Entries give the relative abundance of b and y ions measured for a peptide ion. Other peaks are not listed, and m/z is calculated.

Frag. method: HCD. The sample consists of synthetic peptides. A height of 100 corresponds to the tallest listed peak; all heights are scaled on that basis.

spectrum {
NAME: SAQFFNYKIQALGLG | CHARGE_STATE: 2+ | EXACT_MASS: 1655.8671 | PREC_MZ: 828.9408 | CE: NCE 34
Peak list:
159.076 <52> b2
189.123 <37> y2
246.145 <18> y3
287.135 <100> b3
359.229 <10> y4
430.266 <3> y5
434.203 <42> b4
558.325 <4> y6
581.272 <14> b5
614.311 <4> b10²⁺
649.830 <4> b11²⁺
695.315 <9> b6
799.504 <8> y8
858.378 <22> b7
962.567 <5> y9
986.473 <5> b8
1076.610 <8> y10
1099.557 <19> b9
1223.678 <5> y11
1227.616 <8> b10
1298.653 <11> b11
1370.747 <4> y12
1411.737 <2> b12
1468.758 <3> b13
}

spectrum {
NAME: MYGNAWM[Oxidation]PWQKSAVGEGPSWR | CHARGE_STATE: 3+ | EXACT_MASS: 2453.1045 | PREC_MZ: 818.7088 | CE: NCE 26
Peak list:
175.119 <8> y1
295.111 <21> b2
352.133 <11> b3
466.175 <5> b4
537.213 <13> b5
545.283 <8> y4
587.304 <13> y11²⁺
602.305 <27> y5
651.333 <4> y12²⁺
731.347 <8> y6
744.373 <6> y13²⁺
788.369 <50> y7
792.900 <77> y14²⁺
866.417 <31> y15²⁺
870.327 <7> b7
887.437 <37> y8
958.474 <12> y9
959.457 <49> y16²⁺
994.975 <27> y17²⁺
1045.506 <26> y10
1051.997 <16> y18²⁺
1080.508 <100> y19²⁺
1162.039 <23> y20²⁺
1173.601 <11> y11
1584.792 <16> y14
}

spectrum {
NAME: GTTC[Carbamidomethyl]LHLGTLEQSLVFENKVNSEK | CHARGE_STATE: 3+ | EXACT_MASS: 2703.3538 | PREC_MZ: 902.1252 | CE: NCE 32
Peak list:
147.113 <21> y1
159.076 <8> b2
276.155 <11> y2
363.187 <18> y3
409.722 <7> y7²⁺
474.243 <4> y8²⁺
477.230 <39> y4
547.777 <43> y9²⁺
576.299 <32> y5
592.292 <14> b11²⁺
597.312 <22> y10²⁺
656.322 <9> b12²⁺
670.298 <32> b6
697.370 <11> y12²⁺
699.838 <20> b13²⁺
704.394 <18> y6
783.382 <32> b7
818.437 <42> y7
840.403 <10> b8
941.451 <23> b9
947.479 <47> y8
961.497 <24> y17²⁺
1054.535 <17> b10
1086.568 <16> y19²⁺
1094.548 <100> y9
1183.578 <39> b11
1193.616 <63> y10
1306.700 <19> y11
1311.636 <11> b12
1393.732 <15> y12
1398.668 <14> b13
1511.752 <10> b14
1610.821 <6> b15
}

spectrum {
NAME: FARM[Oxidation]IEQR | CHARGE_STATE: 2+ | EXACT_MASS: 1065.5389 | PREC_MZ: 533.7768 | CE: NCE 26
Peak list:
175.119 <19> y1
219.113 <1> b2
303.178 <100> y2
375.214 <7> b3
432.220 <2> y3
460.243 <7> y7²⁺
545.304 <4> y4
635.333 <5> b5
692.340 <6> y5
764.376 <76> b6
892.435 <12> b7
}